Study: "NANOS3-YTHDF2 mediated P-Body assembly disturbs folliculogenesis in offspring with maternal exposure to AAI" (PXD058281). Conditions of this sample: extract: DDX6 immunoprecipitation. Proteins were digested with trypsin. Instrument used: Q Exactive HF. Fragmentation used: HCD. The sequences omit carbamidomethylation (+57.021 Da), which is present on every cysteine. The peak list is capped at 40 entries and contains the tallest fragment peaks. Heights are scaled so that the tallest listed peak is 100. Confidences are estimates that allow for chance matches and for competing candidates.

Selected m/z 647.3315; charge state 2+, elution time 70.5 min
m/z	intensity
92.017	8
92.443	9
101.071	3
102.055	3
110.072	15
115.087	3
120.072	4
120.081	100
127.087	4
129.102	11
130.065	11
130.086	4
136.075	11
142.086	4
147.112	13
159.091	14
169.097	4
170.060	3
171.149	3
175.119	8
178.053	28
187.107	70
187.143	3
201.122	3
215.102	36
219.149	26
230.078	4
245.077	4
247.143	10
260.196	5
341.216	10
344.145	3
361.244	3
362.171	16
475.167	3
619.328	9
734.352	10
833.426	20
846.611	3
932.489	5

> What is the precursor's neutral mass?
1292.648 Da, the result of (m/z minus 1.00728) times 2.

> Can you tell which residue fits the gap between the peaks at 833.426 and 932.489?
Taking the difference yields 99.063, in agreement with valine (V), residue mass 99.068.

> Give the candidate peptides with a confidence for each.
{"DVFVVDEETLK": "99%"}

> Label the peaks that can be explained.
{"immonium E": 102.055, "immonium F": 120.081, "y1-H2O": 129.102, "y1-NH3": 130.086, "y1": 147.112, "a2": 187.107, "b2": 215.102, "internal-VF-CO": 219.149, "internal-DE": 245.077, "internal-VF": 247.143, "y2": 260.196, "internal-VDE": 344.145, "y3": 361.244, "b3": 362.171, "internal-DEET": 475.167, "y5": 619.328, "y6": 734.352, "y7": 833.426, "y8": 932.489}